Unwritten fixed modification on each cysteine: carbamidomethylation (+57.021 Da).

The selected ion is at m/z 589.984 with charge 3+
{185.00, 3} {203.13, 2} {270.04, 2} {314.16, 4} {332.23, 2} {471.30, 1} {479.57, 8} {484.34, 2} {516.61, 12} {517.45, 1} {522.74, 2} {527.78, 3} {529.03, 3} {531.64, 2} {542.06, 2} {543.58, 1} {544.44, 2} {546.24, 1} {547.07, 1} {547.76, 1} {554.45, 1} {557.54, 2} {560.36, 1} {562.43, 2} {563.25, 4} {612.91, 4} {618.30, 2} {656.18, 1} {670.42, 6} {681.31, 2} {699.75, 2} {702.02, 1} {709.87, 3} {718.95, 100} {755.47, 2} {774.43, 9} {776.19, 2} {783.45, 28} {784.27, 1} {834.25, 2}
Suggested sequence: TTEPN[Deamidated]GLILFSHGKPR (confidence 98%)
Mods: deamidation on N5; Chemical formula: C79H126N22O24; Bond coverage: 5 of 15; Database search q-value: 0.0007; Observed mass: 1766.930 Da
Assigned peaks: b3-18 = 314.16; y14^3+ = 522.74; y9^2+ = 527.78; y11^2+ = 612.91; y12^2+ = 670.42; y13-18^2+ = 709.87; y13^2+ = 718.95; y14-18^2+ = 774.43; y14^2+ = 783.45

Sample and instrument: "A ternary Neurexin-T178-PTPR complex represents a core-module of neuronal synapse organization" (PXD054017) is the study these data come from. Species listed for the study: Mus musculus and Rattus norvegicus. Sample conditions: material: brain membrane fraction; genotype: HA-CBLN1 knock-in; treatment: affinity purification with anti-HA-CBLN1; method: Orbitrap Elite, CID top10. Digest: trypsin. The fragment scans are low resolution (about ±0.5 m/z).